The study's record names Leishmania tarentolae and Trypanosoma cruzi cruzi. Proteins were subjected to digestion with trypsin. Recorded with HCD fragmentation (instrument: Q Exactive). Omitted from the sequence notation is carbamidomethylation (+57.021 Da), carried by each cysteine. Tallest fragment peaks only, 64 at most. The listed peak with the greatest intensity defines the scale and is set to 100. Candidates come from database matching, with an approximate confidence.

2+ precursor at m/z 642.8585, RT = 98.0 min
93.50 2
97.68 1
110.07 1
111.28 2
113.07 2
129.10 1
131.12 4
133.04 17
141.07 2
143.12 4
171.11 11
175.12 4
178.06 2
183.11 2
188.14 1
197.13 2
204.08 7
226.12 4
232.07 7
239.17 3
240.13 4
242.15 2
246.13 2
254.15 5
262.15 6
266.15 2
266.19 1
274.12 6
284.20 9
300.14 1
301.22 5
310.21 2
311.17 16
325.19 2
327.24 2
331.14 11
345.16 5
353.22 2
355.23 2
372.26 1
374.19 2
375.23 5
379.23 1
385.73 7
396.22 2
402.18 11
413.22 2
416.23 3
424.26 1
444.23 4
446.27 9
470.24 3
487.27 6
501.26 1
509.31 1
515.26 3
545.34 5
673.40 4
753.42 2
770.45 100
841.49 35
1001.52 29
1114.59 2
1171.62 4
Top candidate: LGLCAPQVALSR (0.99)
Mods: only the fixed ones
Molecular formula: C55H97N17O16S
Calculated mass: 1283.7020 Da
Precursor mass error: +0.4 ppm
Cleavages seen: 11 of 11
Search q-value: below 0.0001
Source protein: Uncharacterized protein (LtaPh_0301400, A0A640KCN9)
Organism: Leishmania tarentolae
Neutral mass: 1283.702 Da
Order not shown by the fragments: none
Interpreted peaks:
93.50 2 none
97.68 1 none
110.07 1 none
111.28 2 none
113.07 2 none
129.10 1 none
131.12 4 none
133.04 17 immonium C(cam)
141.07 2 none
143.12 4 a2+
171.11 11 b2+
175.12 4 y1+
178.06 2 none
183.11 2 none
188.14 1 none
197.13 2 none
204.08 7 internal CA-CO
226.12 4 internal PQ
232.07 7 internal CA
239.17 3 none
240.13 4 none
242.15 2 none
246.13 2 internal LC-CO
254.15 5 none
262.15 6 y2+
266.15 2 none
266.19 1 b3-H2O+
274.12 6 internal LC
284.20 9 b3+
300.14 1 none
301.22 5 none
310.21 2 none
311.17 16 none
325.19 2 internal PQV
327.24 2 none
331.14 11 internal GLC
345.16 5 internal LCA
353.22 2 none
355.23 2 none
372.26 1 none
374.19 2 none
375.23 5 y3+
379.23 1 none
385.73 7 y7++
396.22 2 internal APQV
402.18 11 internal GLCA
413.22 2 none
416.23 3 a4+
424.26 1 none
444.23 4 b4+
446.27 9 y4+
470.24 3 none
487.27 6 a5+
501.26 1 y9++
509.31 1 internal PQVAL
515.26 3 b5+
545.34 5 y5+
673.40 4 y6+
753.42 2 y7-NH3+
770.45 100 y7+
841.49 35 y8+
1001.52 29 y9+
1114.59 2 y10+
1171.62 4 y11+